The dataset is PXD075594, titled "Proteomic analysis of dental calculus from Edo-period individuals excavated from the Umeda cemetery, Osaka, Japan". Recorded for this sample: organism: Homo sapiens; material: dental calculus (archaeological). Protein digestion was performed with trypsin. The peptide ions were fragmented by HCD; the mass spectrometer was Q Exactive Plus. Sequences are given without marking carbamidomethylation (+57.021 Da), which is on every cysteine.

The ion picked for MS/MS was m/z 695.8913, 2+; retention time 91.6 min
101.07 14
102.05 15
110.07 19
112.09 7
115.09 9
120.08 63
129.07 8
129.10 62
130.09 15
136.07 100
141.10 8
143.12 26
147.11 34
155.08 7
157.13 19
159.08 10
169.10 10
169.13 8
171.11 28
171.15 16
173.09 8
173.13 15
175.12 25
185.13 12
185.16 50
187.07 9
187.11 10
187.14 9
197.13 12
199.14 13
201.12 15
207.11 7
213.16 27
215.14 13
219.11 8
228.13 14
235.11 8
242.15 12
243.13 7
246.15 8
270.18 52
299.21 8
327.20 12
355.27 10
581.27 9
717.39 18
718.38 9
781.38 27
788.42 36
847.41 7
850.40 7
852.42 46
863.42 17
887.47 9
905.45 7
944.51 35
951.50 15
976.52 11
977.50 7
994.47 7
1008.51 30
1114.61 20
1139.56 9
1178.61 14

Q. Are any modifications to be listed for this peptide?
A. Yes, the peptide is modified: oxidation on M11.

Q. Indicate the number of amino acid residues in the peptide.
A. 14 amino acid residues.

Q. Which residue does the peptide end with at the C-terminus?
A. It is arginine (R).

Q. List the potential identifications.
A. LVGLGVASLSM(+15.99)TAR [0.99]

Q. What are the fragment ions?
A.
immonium R-17	112.09
y(1)	175.12
a(2)	185.16
b(2)	213.16
int GLG	228.13
y(2)	246.15
b(3)	270.18
int VGLG	327.20
y(5)	581.27
y(7)	781.38
y(8)-64	788.42
y(8)	852.42
y(10)-64	944.51
y(10)	1008.51
y(12)-64	1114.61
y(12)	1178.61

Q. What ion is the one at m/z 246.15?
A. The ion y(2) accounts for m/z 246.15: the last 2 residues (AR), charge 1+.

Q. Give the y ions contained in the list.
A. y1, y2, y5, y7, y8, y10 and y12.

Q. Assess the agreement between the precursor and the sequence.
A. The calculated value is m/z 695.8898, and the resulting error is +2.2 ppm.